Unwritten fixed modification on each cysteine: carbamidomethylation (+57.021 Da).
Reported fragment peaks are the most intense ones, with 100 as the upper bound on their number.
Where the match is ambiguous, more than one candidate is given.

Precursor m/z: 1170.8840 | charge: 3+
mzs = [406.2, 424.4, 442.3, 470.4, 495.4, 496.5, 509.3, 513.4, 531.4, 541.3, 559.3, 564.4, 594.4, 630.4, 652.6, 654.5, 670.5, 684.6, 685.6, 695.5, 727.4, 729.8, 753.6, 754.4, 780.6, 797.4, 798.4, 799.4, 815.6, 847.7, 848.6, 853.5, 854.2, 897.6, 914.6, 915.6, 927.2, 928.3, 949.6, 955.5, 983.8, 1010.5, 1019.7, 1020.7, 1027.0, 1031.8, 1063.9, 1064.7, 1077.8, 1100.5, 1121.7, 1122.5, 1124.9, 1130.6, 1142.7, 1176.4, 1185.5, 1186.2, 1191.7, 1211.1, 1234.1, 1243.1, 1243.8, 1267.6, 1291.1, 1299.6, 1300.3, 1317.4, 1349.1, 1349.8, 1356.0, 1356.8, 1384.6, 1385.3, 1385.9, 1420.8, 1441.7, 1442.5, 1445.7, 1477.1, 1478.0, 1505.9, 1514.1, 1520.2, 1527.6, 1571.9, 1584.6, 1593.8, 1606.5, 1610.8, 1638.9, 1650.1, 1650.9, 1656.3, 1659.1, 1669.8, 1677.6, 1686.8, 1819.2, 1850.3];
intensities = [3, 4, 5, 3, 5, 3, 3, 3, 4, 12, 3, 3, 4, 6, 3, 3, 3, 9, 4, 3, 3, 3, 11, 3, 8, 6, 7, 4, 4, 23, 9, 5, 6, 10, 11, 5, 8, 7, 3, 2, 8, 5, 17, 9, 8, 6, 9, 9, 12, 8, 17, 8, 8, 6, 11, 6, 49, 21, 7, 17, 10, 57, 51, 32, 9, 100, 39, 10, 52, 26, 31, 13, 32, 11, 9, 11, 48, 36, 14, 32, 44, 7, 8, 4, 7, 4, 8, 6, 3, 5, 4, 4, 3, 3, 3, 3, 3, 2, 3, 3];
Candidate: AEGSDVANAVLDGADCIM(+15.99)LSGETAKGDYPLEAVR
Match confidence: good, 90%
Modified residues: oxidation on M18 | Calculated mass: 3509.6290 Da | Precursor error: +0.3 ppm | Matched intensity: 39% | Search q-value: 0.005 | Source protein: Pyruvate kinase PKM (PKM, P14618) | Residues: 343-376 | Organism: Homo sapiens
Assigned peaks:
m/z 442.3: b5-H2O
m/z 541.3: b6-H2O
m/z 559.3: b6
m/z 630.4: b7
m/z 684.6: y6
m/z 685.6: y6 M+1
m/z 727.4: b8-NH3
m/z 753.6: y14++
m/z 798.4: b9-NH3
m/z 799.4: b9-NH3 M+1
m/z 815.6: b9
m/z 847.7: y7
m/z 848.6: y7 M+1
m/z 897.6: b10-NH3
m/z 914.6: b10
m/z 915.6: b10 M+1
m/z 927.2: y17++
m/z 983.8: y18++
m/z 1010.5: b11-NH3
m/z 1019.7: y9
m/z 1020.7: y9 M+1
m/z 1063.9: y19++
m/z 1142.7: b12
m/z 1185.5: y22++
m/z 1299.6: y24++
m/z 1349.1: y25++
m/z 1384.6: y26++
m/z 1385.9: b15
m/z 1477.1: y28++
m/z 1505.9: y14

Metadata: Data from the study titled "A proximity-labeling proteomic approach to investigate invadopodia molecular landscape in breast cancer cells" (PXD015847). The sample was sourced from Homo sapiens. Experimental condition: strain: MDA-MB-231; material: cells; extract: avidin pulldown of biotinylated proteins. Protein cleavage by trypsin. Acquisition was done on LTQ Orbitrap Velos. The fragment scans are low resolution (about ±0.5 m/z).